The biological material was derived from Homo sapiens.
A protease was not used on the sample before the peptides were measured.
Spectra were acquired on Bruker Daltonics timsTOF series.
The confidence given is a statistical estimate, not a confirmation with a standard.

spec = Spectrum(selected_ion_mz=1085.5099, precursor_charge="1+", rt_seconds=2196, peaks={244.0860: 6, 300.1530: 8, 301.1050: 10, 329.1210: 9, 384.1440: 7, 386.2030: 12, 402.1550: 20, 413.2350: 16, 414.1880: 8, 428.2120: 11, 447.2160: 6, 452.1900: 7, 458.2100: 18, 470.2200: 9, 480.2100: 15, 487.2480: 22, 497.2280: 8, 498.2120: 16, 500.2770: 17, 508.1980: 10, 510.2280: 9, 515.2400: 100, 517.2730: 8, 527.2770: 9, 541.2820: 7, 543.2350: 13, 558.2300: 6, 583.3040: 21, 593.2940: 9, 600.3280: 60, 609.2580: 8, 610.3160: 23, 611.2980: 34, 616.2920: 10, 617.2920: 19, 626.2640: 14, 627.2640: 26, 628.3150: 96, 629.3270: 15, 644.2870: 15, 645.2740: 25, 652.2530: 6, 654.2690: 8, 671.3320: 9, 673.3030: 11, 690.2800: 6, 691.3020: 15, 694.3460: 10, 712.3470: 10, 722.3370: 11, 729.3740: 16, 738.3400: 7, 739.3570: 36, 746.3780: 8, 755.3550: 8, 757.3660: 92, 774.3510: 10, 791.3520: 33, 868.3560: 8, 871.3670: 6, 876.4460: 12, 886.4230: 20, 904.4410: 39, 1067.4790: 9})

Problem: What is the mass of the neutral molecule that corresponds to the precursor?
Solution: 1084.503 Da. Working: subtract the proton mass 1.00728 from the m/z, then multiply by 1.

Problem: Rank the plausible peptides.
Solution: ITDQGIEFY, secure, 99%

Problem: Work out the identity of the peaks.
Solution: 244.0860 is internal DQ; 300.1530 is internal GIE; 301.1050 is internal DQG; 402.1550 is internal TDQG; 414.1880 is internal DQGI; 428.2120 is internal QGIE; 447.2160 is internal GIEF; 458.2100 is b4; 487.2480 is a5; 497.2280 is b5-H2O; 498.2120 is b5-NH3; 515.2400 is b5; 600.3280 is a6; 610.3160 is b6-H2O; 611.2980 is b6-NH3; 628.3150 is b6; 629.3270 is b6 iso1; 729.3740 is a7; 738.3400 is y6-H2O; 739.3570 is b7-H2O; 757.3660 is b7; 871.3670 is y7; 886.4230 is b8-H2O; 904.4410 is b8; 1067.4790 is parent-H2O

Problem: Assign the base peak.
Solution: m/z: 515.2400 | Ion: b5 | Description: the first 5 residues (ITDQG), charge 1+

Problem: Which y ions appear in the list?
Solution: y7.